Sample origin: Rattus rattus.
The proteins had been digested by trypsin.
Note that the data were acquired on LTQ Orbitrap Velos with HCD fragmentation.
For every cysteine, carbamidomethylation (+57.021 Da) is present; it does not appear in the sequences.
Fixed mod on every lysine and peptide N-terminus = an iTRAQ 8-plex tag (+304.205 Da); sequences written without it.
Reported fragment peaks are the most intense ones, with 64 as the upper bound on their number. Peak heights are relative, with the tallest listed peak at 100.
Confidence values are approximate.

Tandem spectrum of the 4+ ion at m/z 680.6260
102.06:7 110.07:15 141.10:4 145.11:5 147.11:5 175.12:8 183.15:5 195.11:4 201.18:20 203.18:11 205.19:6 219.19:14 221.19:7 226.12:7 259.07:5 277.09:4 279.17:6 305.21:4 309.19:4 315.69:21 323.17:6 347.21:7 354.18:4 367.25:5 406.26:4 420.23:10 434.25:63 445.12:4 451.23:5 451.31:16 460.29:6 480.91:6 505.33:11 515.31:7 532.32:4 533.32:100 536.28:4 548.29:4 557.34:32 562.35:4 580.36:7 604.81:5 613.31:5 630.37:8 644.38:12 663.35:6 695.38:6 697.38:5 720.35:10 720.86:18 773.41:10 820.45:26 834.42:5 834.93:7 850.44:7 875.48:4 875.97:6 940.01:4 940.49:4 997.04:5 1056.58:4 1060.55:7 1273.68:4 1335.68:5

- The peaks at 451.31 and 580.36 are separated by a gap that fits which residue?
  Peak-to-peak difference 129.05; matches glutamate (E), residue mass 129.04.

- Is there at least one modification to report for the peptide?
  No, none.

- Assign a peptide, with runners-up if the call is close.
  EVPPPQQPLRPPSPAEDEK
Reliability: 0.99

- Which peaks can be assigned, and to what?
  533.32 b2 | 434.25 b1 | 820.45 y12^2+ | 451.31 y1 | 505.33 a2 | 420.23 int PPPQ | 630.37 b3 | 580.36 y2 | 515.31 b2-18 | 226.12 int PQ | 102.06 imm(E) | 323.17 int PPQ | 695.38 y3 | 875.97 y13-17^2+ | 451.23 int PPQQ | 997.04 y15^2+ | 367.25 int PLR | 697.38 y16^3+ | 940.01 b15-17^2+ | 406.26 a1 | 548.29 int PPPQQ | 195.11 int PP | 305.21 cleaved tag | 354.18 int PQQ | 875.48 y13-18^2+ | 562.35 y2-18